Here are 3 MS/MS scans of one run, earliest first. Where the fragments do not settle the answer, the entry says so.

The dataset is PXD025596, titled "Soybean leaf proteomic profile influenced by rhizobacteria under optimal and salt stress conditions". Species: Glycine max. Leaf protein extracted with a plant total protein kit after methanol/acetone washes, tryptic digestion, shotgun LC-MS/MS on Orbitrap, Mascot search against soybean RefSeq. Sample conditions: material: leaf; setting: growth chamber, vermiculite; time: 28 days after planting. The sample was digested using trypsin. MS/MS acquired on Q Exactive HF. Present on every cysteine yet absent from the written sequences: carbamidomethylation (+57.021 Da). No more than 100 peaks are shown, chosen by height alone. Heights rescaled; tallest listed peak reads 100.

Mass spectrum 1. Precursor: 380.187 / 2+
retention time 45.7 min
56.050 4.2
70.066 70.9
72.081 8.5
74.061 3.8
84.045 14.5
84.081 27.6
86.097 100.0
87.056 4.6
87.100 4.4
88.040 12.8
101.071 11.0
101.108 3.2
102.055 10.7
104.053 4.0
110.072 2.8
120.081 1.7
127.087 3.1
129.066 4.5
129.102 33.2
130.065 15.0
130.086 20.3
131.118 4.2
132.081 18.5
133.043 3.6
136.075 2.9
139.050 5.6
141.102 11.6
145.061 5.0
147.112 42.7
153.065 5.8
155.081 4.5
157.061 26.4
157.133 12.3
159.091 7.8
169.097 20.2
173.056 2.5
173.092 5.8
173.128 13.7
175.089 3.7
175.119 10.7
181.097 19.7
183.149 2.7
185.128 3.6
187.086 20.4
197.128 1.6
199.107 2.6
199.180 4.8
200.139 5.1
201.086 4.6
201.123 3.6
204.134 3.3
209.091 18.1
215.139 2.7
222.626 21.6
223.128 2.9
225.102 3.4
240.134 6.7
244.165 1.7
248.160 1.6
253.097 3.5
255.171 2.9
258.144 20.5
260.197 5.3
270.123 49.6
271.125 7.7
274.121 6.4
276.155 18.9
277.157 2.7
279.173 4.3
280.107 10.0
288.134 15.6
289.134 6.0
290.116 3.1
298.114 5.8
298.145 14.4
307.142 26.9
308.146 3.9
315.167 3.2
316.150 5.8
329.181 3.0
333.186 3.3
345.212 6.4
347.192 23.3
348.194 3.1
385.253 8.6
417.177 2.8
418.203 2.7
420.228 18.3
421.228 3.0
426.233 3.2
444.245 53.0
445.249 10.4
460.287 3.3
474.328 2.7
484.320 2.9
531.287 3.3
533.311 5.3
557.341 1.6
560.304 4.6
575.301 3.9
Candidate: no peptide assigned

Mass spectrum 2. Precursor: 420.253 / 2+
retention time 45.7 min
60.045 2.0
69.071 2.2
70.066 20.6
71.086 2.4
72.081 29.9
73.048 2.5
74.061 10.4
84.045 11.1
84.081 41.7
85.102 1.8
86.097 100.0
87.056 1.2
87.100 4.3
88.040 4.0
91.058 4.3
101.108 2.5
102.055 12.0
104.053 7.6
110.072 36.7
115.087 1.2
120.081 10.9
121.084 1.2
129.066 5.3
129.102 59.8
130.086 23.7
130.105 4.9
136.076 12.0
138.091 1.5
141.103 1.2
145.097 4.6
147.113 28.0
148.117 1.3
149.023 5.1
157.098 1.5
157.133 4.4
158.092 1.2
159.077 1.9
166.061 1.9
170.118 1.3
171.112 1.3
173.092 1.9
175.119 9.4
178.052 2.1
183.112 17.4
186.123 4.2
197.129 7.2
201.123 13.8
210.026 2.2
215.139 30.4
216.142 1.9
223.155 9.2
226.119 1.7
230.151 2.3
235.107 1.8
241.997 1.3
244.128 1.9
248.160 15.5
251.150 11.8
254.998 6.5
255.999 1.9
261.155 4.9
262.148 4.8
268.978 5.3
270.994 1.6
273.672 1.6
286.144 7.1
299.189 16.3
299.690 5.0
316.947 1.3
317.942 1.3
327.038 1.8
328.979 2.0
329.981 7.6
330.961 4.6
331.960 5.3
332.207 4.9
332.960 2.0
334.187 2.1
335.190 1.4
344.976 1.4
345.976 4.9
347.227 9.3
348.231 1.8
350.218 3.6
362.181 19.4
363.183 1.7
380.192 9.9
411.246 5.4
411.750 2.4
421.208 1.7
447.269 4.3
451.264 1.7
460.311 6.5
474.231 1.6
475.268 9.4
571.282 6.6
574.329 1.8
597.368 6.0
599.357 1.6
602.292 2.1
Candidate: EIHIVTK
Reliability: probable
Interpreted peaks:
72.08,immonium V
74.06,immonium T
84.05,immonium E-H2O
84.08,immonium K-NH3
86.10,immonium L/I
87.10,immonium L/I M+1
101.11,immonium K
102.06,a1
110.07,immonium H
129.10,y1-H2O
130.09,y1-NH3
130.11,y1-H2O M+1
147.11,y1
148.12,y1 M+1
183.11,int VT-H2O
201.12,int VT
215.14,a2
216.14,a2 M+1
223.16,int IH-CO
230.15,y2-H2O
248.16,y2
251.15,int IH
299.19,y5^2
299.69,y5^2 M+1
347.23,y3
348.23,y3 M+1
350.22,int HIV
362.18,b3-H2O
363.18,b3-H2O M+1
380.19,b3
411.25,precursor-H2O^2
411.75,precursor-H2O^2 M+1
451.26,int HIVT
460.31,y4
475.27,b4-H2O
574.33,b5-H2O
597.37,y5

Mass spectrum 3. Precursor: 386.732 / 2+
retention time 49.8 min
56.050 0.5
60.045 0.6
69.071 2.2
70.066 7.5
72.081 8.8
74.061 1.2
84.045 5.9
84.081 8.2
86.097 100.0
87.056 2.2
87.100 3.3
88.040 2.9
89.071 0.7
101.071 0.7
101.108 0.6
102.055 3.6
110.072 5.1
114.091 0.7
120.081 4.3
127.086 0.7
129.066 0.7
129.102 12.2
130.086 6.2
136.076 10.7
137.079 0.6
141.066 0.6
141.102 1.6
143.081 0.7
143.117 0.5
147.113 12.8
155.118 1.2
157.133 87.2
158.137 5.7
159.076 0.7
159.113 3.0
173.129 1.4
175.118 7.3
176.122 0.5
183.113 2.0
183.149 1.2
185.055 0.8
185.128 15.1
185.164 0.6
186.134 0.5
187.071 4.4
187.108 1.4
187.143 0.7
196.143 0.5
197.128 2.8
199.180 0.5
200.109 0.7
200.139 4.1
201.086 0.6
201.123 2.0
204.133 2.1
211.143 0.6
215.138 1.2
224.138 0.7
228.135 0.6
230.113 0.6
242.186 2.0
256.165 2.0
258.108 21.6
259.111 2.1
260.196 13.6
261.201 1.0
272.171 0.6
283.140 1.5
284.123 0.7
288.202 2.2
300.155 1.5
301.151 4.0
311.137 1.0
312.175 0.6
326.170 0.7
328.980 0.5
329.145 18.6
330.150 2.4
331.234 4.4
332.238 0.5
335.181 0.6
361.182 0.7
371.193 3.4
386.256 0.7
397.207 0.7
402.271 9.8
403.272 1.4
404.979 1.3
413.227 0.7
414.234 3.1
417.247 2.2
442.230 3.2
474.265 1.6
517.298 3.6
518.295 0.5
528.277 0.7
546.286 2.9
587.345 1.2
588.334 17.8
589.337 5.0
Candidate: AIADAALK
Reliability: outside chance
Close rivals: AAIDAALK, outside chance; LAAEQLK, outside chance
Interpreted peaks (best match):
84.08,immonium K-NH3
86.10,immonium L/I
87.10,immonium L/I M+1
88.04,immonium D
101.11,immonium K
129.10,y1-H2O
130.09,y1-NH3
143.08,int AA
147.11,y1
157.13,a2
158.14,a2 M+1
159.08,int AD-CO
185.13,b2
186.13,b2 M+1
187.07,int AD
242.19,y2-H2O
256.17,b3
258.11,int ADA
259.11,int ADA M+1
260.20,y2
261.20,y2 M+1
300.16,int IAD
329.15,int ADAA
330.15,int ADAA M+1
331.23,y3
332.24,y3 M+1
371.19,b4
402.27,y4
403.27,y4 M+1
414.23,a5
442.23,b5
517.30,y5
588.33,y6
589.34,y6 M+1